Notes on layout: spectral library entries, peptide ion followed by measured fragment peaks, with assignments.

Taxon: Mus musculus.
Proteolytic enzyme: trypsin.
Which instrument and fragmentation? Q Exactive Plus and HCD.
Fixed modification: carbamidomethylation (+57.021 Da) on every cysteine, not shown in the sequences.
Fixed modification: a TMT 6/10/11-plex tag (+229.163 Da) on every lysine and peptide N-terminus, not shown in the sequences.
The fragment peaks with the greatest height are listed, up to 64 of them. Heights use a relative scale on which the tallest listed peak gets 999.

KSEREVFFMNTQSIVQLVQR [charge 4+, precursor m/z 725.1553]
101.071 12 imm. Q
120.081 34 imm. F
136.075 14
175.118 30 y1
200.052 10
228.134 15
230.169 18 intact tag
248.180 15
297.166 24
303.176 12 y2
341.217 11 int. IVQ
374.177 999
402.244 17 y3
409.716 19
483.251 11
494.621 14 b8^3
515.328 20 y4
576.315 19 b10^3
576.649 23 b10^3 M+1
603.994 11
604.328 15
609.999 19 b11^3
624.307 13
643.387 33 y5
667.893 17 b7^2
727.429 13
741.427 37 b8^2
742.456 48 y6
806.947 16 b9^2
807.448 18 b9^2 M+1
818.425 15
820.428 53
855.536 14 y7
863.968 29 b10^2
942.568 35 y8
1013.529 15 b13-NH3^2
Confidence in the match: confident, 99%

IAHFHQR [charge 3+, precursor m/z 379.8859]
110.071 999 imm. H
112.087 25 imm. R-NH3
115.086 18
116.070 26
120.080 431 imm. F
155.092 31
157.107 22 y1-H2O
158.092 26 y1-NH3
166.060 36
175.118 235 y1
175.155 18
181.108 17 int. AH-CO
192.076 21
203.102 18
209.101 27 int. AH
212.117 21
220.621 228 y3^2
230.169 209 intact tag
248.113 20
248.179 19
249.097 36
252.096 16
257.138 37 int. HF-CO
262.180 95
266.123 69 int. HQ
268.106 41
268.139 36
269.123 21
276.177 71 b3^2
284.134 24
285.133 106 int. HF
285.166 18 y2-H2O
286.149 77 y2-NH3
294.155 46 y4^2
303.176 195 y2
315.257 137 a1
342.249 17
342.269 32
343.252 336 b1
345.166 15
358.238 26
360.278 14
362.683 35 y5^2
376.274 17
386.294 82 a2
388.170 16
404.242 22
405.197 22
406.181 17
413.191 22 int. FHQ
413.285 23
414.289 638 b2
423.206 43 y3-NH3
440.234 307 y3
523.353 95 a3
551.347 155 b3
587.302 169 y4
698.417 34 b4
724.357 15 y5
795.394 22 y6
Confidence in the match: confident, 99%

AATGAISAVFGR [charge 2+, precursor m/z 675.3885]
112.087 81 imm. R-NH3
115.086 72
116.070 60
120.080 332 imm. F
158.092 189 y1-NH3
163.106 49
172.108 47
173.149 72
175.118 486 y1
176.159 44
183.112 48
186.152 73
188.159 108
215.113 152 y2-NH3
219.148 45
230.169 999 intact tag
232.139 133 y2
248.179 210
267.148 56
273.211 274 a1
301.149 64 int. ATGA
301.206 475 b1
344.248 104 a2
357.719 44
362.180 192 y3-NH3
372.243 266 b2
379.207 107 y3
392.229 204
401.235 114
427.748 74
445.294 44 a3
473.289 109 b3
478.275 61 y4
530.311 187 b4
570.359 51
573.353 97 a5
601.347 451 b5
622.370 55
636.343 81 y6
642.370 52
642.872 55
643.375 257
653.373 68
657.408 43
666.381 103 parent-H2O^2
714.431 197 b6
749.423 55 y7
783.451 127 b7-H2O
801.462 213 b7
854.487 109 b8-H2O
872.499 211 b8
877.483 143 y9
956.487 46
971.566 107 b9
978.532 140 y10
1049.566 196 y11
1120.602 106
1128.613 41
1175.618 51
1176.640 47
1177.625 40
1191.640 238
1192.642 380
1194.650 387
Confidence in the match: confident, 99%

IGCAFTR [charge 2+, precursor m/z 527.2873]
110.071 77
112.087 129 imm. R-NH3
115.086 75
116.016 27
116.070 90
120.080 562 imm. F
144.076 114
157.107 26 y1-H2O
158.092 271 y1-NH3
164.929 50
173.149 54
175.118 868 y1
176.159 24
186.152 54
188.159 72
198.086 83
198.123 23
218.058 72 int. GC
230.169 999 intact tag
241.128 46
248.180 103
249.122 64 int. FT
259.139 268 y2-NH3
267.119 46
276.165 46 y2
280.637 156
280.655 59
283.150 41
289.094 132 int. GCA
315.257 212 a1
316.156 46
343.252 216 b1
376.273 90
400.274 82 b2
406.206 88 y3-NH3
413.233 50
417.300 61
423.234 44 y3
469.295 145
490.316 61
494.270 67 y4
505.274 73
518.281 73 parent-H2O^2
519.273 25
532.311 95 a3
540.329 49
560.265 52
560.303 374 b3
579.252 60
603.345 188 a4
631.341 498 b4
637.386 23
654.299 27 y5
694.291 45 y6-NH3
711.318 357 y6
750.411 129 a5
778.409 195 b5
824.408 140
851.455 73
879.419 54
881.420 27
895.437 262
896.439 468
898.448 370
Confidence in the match: confident, 99%

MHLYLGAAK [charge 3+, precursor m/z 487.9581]
101.071 15
110.071 90 imm. H
119.049 27
136.075 708 imm. Y
171.112 38 int. LG
173.149 16
230.169 219 intact tag
235.640 109
247.196 16
249.158 92 int. LY-CO
249.637 232 b2^2
277.154 22 int. LY
292.182 63
306.179 242 b3^2
333.214 63 a1
361.209 263 b1
373.713 120
376.274 243 y1
387.710 96 b4^2
444.253 18 b5^2
447.311 266 y2
454.278 13
470.273 145 a2
472.764 20 b6^2
497.265 33
498.268 999 b2
500.265 30
518.349 127 y3
575.369 519 y4
583.356 73 a3
610.348 15
611.351 366 b3
688.452 151 y5
746.418 24 a4
774.413 66 b4
851.514 25 y6
Confidence in the match: confident, 99%

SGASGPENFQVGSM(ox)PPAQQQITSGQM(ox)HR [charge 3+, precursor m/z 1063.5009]
101.071 195 imm. Q
120.081 855 imm. F
175.118 594 y1
195.112 145 int. PP
226.118 144
227.102 157 int. PE
230.169 230 intact tag
266.149 308 int. PPA
276.133 288 int. FQ
283.175 149
287.145 339
297.154 185 int. PAQ
312.177 265 y2
317.201 123 b1
341.144 212 int. PEN
373.151 140
374.222 134 b2
394.207 444 int. PPAQ
408.207 205
417.264 136 a3
445.259 583 b3
456.715 170
465.228 233
522.266 200 int. PPAQQ
530.250 256
532.291 645 b4
538.762 976
580.292 164 y5-CH4SO
589.312 956 b5
594.279 155
644.287 128 y5
650.325 188 int. PPAQQQ
652.325 216
667.325 251 y6-CH4SO
731.322 159 y6
757.377 176
765.888 956 y14-CH4SO^2
768.371 520 y7-CH4SO
787.411 171 a7
789.372 122 y14-NH3^2
789.877 139 y14-NH3^2 M+1
797.887 786 y14^2
798.389 888 y14^2 M+1
815.406 767 b7
832.369 317 y7
881.454 260 y8-CH4SO
912.425 131 b8-NH3
929.448 999 b8
945.452 152 y8
1009.512 238 y9-CH4SO
1020.834 128
1042.503 134
1048.521 177 a9
1076.516 544 b9
1137.570 244 y10-CH4SO
1204.575 600 b10
1303.644 249 b11
1360.668 122 b12
1433.720 192 y13-CH4SO
1447.700 190 b13
1513.748 123
1530.765 492 y14-CH4SO
1594.759 243 parent^2
1595.762 261
Confidence in the match: confident, 99%